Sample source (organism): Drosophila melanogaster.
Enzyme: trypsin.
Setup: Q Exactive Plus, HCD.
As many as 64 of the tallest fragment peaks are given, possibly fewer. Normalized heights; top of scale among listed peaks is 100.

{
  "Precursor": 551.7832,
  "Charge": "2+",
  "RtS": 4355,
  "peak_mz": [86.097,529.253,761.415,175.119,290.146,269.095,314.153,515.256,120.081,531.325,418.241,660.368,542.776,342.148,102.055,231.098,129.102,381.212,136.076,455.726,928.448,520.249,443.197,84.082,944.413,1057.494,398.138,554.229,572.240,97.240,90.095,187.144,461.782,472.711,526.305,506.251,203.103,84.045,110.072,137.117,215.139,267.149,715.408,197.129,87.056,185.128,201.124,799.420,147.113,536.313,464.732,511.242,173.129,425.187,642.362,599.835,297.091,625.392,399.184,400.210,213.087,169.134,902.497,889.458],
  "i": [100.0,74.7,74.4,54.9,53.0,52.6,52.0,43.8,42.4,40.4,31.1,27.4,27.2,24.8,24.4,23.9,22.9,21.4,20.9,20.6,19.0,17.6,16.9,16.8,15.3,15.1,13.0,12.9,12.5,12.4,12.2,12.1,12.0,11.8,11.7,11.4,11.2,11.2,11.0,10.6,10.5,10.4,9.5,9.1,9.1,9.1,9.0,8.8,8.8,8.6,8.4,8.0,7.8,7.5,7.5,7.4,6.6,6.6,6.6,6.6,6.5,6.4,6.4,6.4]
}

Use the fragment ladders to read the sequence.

The uncharged mass of the precursor at m/z 551.7832 (2+) is 1101.552 Da.

y series, read from the C-terminus, starting from water plus a proton (19.018):
y1 175.119: +156.101 = R
y2 290.146: +115.027 = D
y3 418.241: +128.095 = K
y4 531.325: +113.084 = L/I
y5 660.368: +129.043 = E
y6 761.415: +101.047 = T
Remainder from the last y ion to MH+: 341.14 = maybe C(+125.05) + L/I; order not shown

The b series goes from the N-terminus, and its starting value is a proton (1.007):
b2 342.148: +341.141 = maybe C(+125.05) + L/I; order not shown
b3 443.197: +101.049 = T
b4 572.240: +129.043 = E
b ion 928.448: +356.208 = a gap of unknown composition
Remaining mass between the last b ion and MH+ - H2O: 156.10 = R

Putting the steps together: (341.141 Da)TELKDR. This is not a full sequence. L = Leu or Ile.

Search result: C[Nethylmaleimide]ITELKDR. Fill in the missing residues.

C[Nethylmaleimide]I weighs 341.141, for the gap of 341.141.
Peptide mass: 1101.549 Da (calculated).

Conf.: 99%
Annotated peaks: 84.05 is immonium E-H2O | 84.08 is immonium K-NH3 | 86.10 is immonium L/I | 102.06 is immonium E | 175.12 is y1 | 187.14 is IT-CO internal | 197.13 is IT-H2O internal | 203.10 is TE-CO internal | 213.09 is TE-H2O internal | 215.14 is IT internal | 231.10 is TE internal | 290.15 is y2 | 314.15 is a2 | 342.15 is b2 | 381.21 is y6^2 | 418.24 is y3 | 425.19 is b3-H2O | 443.20 is b3 | 455.73 is b7-H2O^2 | 531.33 is y4 | 542.78 is parent-H2O^2 | 554.23 is b4-H2O | 572.24 is b4 | 642.36 is y5-H2O | 660.37 is y5 | 761.42 is y6 | 928.45 is b7